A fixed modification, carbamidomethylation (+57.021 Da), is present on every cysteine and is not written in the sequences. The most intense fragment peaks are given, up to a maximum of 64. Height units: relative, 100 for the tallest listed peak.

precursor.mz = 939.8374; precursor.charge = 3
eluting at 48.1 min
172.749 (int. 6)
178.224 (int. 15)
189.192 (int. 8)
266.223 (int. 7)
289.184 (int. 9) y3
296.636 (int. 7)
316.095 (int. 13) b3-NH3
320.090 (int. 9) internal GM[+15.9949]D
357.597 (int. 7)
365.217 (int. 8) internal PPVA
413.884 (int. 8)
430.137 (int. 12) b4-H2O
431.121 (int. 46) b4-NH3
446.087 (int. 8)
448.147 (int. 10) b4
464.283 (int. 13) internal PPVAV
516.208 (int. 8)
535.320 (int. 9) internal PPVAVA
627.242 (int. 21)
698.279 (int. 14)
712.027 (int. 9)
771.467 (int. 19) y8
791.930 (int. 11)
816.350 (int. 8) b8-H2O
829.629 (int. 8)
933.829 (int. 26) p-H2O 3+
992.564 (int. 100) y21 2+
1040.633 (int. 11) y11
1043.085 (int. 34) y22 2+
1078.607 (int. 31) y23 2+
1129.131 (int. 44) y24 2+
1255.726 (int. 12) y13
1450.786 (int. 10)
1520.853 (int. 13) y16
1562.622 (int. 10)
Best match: QGM[+15.9949]DLTATPPVAVAGHSQGVLAVQALAAK
How sure: probable, 90%
Mods: oxidation on M3
Theoretical neutral mass: 2816.4855 Da
Precursor error: +1.7 ppm
Explained intensity: 73%
Bond coverage: 10 of 28
Source protein: Fatty acid synthase (MSMEI_4637, I7GCU8)
Protein's organism: Mycolicibacterium smegmatis
Observed mass: 2816.490 Da

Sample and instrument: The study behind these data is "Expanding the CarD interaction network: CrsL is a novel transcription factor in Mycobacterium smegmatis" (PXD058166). organism=Mycolicibacterium smegmatis. The sample: material: cells; genotype: CarD-FLAG; treatment: anhydrotetracycline induction; dose: 1 ng/mL anhydrotetracycline; time: exponential phase (6 h); medium: Middlebrook 7H9 with 0.2% glycerol and 0.05% Tween 80; extract: anti-FLAG immunoprecipitation eluate. The protease here was trypsin. Instrument used: Orbitrap Fusion Lumos. Fragmentation used: HCD.